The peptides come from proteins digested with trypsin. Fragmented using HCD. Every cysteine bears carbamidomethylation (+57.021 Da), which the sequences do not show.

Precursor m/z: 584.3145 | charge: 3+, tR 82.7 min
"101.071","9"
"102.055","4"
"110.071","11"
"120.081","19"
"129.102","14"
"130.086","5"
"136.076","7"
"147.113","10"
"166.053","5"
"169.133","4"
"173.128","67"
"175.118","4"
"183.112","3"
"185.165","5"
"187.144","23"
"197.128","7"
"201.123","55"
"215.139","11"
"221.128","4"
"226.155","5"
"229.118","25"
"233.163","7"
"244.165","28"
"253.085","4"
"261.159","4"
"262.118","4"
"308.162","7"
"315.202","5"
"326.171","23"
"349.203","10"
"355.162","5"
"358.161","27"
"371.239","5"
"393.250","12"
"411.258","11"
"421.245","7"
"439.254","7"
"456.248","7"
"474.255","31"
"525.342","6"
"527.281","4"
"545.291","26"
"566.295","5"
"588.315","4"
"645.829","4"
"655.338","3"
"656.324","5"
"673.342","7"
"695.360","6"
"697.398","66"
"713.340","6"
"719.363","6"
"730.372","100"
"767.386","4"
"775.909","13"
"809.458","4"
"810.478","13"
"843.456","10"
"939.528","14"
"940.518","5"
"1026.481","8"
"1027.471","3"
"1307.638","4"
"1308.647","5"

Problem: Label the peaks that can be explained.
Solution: imm. Q (101.07) | imm. H (110.07) | imm. F (120.08) | y1-H2O (129.10) | y1-NH3 (130.09) | y1 (147.11) | a2 (173.13) | b2-H2O (183.11) | b2 (201.12) | y2-H2O (226.16) | y2 (244.17) | y3 (315.20) | y4-NH3 (411.26) | y5 (525.34) | y10²⁺ (588.32) | y11²⁺ (645.83) | y12²⁺ (719.36) | y13-NH3²⁺ (767.39) | y13²⁺ (775.91) | y7 (809.46)

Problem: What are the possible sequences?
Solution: TVLFDTHQHFPLAPK
Estimated probability: 99%
Other contenders: nothing close
Probably mixed in: DIELPTQPVR (2+, m/z 584.32): y1 (175.12) | b2 (229.12) | b3 (358.16) | y3 (371.24) | y6 (697.40) | y7 (810.48) | y8 (939.53)